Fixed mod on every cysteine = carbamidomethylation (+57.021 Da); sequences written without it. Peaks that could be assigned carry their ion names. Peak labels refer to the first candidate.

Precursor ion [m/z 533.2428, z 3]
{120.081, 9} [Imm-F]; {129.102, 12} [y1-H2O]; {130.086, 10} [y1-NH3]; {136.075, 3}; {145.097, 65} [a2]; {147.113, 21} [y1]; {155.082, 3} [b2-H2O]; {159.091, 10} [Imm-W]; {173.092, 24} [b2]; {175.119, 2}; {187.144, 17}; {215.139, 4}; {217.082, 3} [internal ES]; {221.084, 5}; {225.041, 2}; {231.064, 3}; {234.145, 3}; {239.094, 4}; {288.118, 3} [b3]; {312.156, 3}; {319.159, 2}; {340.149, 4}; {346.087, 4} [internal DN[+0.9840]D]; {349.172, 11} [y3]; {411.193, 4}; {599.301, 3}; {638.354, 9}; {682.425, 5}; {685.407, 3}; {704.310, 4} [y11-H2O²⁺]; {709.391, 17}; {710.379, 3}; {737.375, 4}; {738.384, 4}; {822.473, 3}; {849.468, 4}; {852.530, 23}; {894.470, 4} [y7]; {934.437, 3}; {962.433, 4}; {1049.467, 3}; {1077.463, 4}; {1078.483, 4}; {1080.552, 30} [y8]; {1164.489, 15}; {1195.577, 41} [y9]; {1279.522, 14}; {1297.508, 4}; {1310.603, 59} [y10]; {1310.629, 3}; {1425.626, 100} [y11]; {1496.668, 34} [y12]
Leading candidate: TADN[+0.9840]DWFRLESDK
Estimated confidence: 98%
Next best: none
Mods: deamidation on N4
Calculated monoisotopic mass: 1596.7056 Da
Mass error: +0.6 ppm
Intensity explained: 70%
Backbone bonds with an ion: 8 of 12
Protein: Ubiquitin-fold modifier-conjugating enzyme 1 (LOC113502417, A0A7E5WGF0)
Position in protein: 48-60
Species: Trichoplusia ni
Order not fixed by the main ion series: F7-E10, S11-D12

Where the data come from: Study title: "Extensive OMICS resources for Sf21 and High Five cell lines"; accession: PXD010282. Organisms in this study: Spodoptera frugiperda and Trichoplusia ni. Sample conditions: strain: High Five; material: cells; extract: tryptic peptides, high pH reversed-phase prefractionated; method: MaxQuant Andromeda peak list, HCD FTMS. Cleaved with trypsin. Fragments with a clear isotope pattern were recalculated as singly charged ions.